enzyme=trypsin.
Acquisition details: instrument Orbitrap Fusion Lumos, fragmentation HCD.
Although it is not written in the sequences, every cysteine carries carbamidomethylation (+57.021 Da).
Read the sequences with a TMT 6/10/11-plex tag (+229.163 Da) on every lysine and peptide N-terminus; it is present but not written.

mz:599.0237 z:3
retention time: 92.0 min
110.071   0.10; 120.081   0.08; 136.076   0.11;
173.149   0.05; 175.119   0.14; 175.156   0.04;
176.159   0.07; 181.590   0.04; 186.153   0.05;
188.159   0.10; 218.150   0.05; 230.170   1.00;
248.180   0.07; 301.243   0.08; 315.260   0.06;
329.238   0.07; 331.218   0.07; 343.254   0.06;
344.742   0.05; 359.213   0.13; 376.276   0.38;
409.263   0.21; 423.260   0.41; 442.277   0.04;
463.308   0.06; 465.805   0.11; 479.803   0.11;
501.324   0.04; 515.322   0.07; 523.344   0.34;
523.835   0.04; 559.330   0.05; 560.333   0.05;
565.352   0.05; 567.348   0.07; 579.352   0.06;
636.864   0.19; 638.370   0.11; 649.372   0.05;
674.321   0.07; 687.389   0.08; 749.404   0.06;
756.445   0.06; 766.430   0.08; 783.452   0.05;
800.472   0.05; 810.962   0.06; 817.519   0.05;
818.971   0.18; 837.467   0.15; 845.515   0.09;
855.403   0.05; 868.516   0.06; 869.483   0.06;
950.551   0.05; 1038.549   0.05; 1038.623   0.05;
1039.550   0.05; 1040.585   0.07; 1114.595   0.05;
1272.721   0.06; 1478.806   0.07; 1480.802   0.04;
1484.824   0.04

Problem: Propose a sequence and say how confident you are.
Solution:
#1 EKTIAPM[Oxidation]SSK: 99%

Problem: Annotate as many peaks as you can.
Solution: 376.28 y1 | 463.31 y2 | 359.21 b1 | 817.52 b3 | 409.26 b3++ | 465.81 b4++ | 501.32 b5++ | 331.22 a1 | 230.17 tag ion

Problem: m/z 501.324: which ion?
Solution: m/z 501.324 represents b5++, namely the first 5 residues (EKTIA), charge 2+.

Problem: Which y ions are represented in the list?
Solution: y1 and y2.

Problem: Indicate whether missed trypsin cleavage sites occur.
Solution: The count is 1, after K2.

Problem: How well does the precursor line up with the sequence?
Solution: The calculated m/z equals 599.0249; accordingly, the error equals -2.1 ppm.